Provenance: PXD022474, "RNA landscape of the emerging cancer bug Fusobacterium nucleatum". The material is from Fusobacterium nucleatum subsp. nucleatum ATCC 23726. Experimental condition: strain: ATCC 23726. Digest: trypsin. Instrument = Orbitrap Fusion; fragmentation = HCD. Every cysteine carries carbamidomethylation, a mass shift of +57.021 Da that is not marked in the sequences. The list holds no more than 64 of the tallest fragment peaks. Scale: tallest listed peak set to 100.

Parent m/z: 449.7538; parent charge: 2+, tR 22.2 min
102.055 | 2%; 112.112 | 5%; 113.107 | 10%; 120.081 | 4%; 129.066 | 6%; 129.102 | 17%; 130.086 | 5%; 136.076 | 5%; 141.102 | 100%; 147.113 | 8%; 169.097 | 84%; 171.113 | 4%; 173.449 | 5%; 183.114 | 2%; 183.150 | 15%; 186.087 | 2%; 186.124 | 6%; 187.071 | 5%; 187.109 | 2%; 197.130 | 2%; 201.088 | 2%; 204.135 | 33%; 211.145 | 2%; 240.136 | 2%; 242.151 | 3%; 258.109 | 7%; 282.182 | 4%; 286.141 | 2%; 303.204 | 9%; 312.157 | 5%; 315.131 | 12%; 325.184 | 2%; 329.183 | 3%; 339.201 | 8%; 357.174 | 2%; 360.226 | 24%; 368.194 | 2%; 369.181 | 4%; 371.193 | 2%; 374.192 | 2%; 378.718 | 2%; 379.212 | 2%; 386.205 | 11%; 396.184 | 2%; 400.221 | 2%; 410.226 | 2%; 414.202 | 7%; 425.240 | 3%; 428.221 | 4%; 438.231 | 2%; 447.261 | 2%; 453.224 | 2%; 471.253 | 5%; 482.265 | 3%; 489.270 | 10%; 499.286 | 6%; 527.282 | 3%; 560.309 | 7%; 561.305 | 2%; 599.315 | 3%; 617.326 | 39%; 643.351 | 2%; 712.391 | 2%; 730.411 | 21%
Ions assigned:
141.10: a2
169.10: b2
617.33: y7
204.14: y2
360.23: y4
730.41: y8
129.10: y1-H2O
315.13: int. GAEG
489.27: y5
303.20: y3
147.11: y1
339.20: b4
560.31: y6
258.11: int. GAE
129.07: int. GA
186.12: y2-H2O
130.09: y1-NH3
187.07: int. EG
471.25: y5-H2O
282.18: b3
171.11: int. LG
599.32: y7-H2O
242.15: int. ALG
286.14: int. EGV
201.09: int. AE
371.19: int. LGAE
102.06: imm. E
187.11: y2-NH3
Call: [Delta:H(2)C(2)]-AALGAEGVGK
Match confidence: good
Other possibilities: nothing close
Modified residues: an acetaldehyde adduct on the N-terminus | Theoretical neutral mass: 897.4920 Da | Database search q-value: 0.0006 | Observed mass: 897.493 Da | Residues whose order the peaks leave open: A1-A2